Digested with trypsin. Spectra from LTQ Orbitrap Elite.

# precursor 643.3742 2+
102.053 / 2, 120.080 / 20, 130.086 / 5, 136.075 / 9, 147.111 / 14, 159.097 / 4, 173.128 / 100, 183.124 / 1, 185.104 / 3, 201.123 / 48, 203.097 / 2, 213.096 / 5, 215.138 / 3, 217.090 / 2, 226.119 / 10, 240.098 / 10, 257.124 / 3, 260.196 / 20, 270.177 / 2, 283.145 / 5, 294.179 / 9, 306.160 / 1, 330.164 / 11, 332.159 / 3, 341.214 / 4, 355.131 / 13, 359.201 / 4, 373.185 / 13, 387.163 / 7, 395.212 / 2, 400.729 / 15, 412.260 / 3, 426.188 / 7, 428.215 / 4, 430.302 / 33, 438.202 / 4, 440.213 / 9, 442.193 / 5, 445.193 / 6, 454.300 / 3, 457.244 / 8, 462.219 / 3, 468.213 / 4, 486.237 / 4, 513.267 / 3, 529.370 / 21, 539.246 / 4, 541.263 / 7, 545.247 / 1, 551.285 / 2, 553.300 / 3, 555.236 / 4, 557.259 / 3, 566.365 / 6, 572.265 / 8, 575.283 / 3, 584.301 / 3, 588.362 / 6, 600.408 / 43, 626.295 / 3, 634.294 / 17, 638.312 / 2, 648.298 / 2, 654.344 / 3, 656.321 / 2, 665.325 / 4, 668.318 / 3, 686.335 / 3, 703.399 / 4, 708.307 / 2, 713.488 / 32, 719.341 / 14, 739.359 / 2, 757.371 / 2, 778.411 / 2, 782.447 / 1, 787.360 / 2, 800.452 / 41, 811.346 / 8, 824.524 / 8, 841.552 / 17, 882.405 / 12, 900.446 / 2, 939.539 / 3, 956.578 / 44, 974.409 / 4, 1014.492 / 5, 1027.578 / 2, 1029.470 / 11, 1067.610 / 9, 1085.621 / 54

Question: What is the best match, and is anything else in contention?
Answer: {"SLEDQLAVGILK": "firm"}

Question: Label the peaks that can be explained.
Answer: 130.09 [y1-NH3+], 147.11 [y1+], 173.13 [a2+], 201.12 [b2+], 260.20 [y2+], 330.16 [b3+], 428.22 [int(DQLA)], 430.30 [y4+], 445.19 [b4+], 529.37 [y5+], 555.24 [b5-H2O+], 600.41 [y6+], 668.32 [b6-H2O+], 686.34 [b6+], 713.49 [y7+], 739.36 [b7-H2O+], 757.37 [b7+], 824.52 [y8-NH3+], 841.55 [y8+], 956.58 [y9+], 1067.61 [y10-H2O+], 1085.62 [y10+]

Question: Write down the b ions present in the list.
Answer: b2, b3, b4, b6 and b7.

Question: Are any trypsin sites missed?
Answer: None.